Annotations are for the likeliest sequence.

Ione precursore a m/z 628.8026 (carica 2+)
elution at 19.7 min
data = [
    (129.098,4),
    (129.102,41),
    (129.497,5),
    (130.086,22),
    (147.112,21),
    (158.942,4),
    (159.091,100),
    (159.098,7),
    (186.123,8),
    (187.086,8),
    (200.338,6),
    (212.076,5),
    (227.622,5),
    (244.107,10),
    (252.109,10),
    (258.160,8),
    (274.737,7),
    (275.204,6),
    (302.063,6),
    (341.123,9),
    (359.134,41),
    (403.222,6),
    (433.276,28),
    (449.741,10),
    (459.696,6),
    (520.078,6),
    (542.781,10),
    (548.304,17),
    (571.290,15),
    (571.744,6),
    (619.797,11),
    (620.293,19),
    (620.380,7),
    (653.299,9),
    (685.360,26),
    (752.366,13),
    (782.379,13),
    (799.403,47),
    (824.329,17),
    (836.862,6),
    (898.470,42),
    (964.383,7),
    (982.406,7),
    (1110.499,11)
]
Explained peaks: 147.112 is y1 +K | 275.204 is y2 +K | 433.276 is y4 +TG | 548.304 is y5 +D | 685.360 is y6 +H | 799.403 is y7 +N | 898.470 is y8 +V | 449.741 is y8++ | 542.781 is y9++ +W | 571.290 is y10++ +G | 359.134 is b3 +DGW | 824.329 is b7 | 982.406 is b9 +TG | 1110.499 is b10 +K | 129.102 is y1-H2O | 130.086 is y1-NH3 | 782.379 is y7-NH3 | 341.123 is b3-H2O | 964.383 is b9-H2O | 619.797 is prec-H2O++ | 620.293 is prec-NH3++ | 186.123 is int GK | 244.107 is int GW | 252.109 is int NH | 159.091 is imm. W
Sequences that fit:
- DGWVNHDTGKK [very high, 99%]
Modified residues: none
Mass error: -3.1 ppm
Bond coverage: 9 of 10
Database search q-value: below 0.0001
Protein match: DNA polymerase III subunit alpha (Fjoh_1310, A5FKC9)
Neutral mass: 1255.591 Da

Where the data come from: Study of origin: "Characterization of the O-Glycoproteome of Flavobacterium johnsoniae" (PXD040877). The analysed material came from Flavobacterium johnsoniae UW101. Experimental condition: strain: UW101; extract: SDS-PAGE gel bands, trypsin digest. Digest: trypsin. What were the spectra measured on? Orbitrap Fusion Lumos.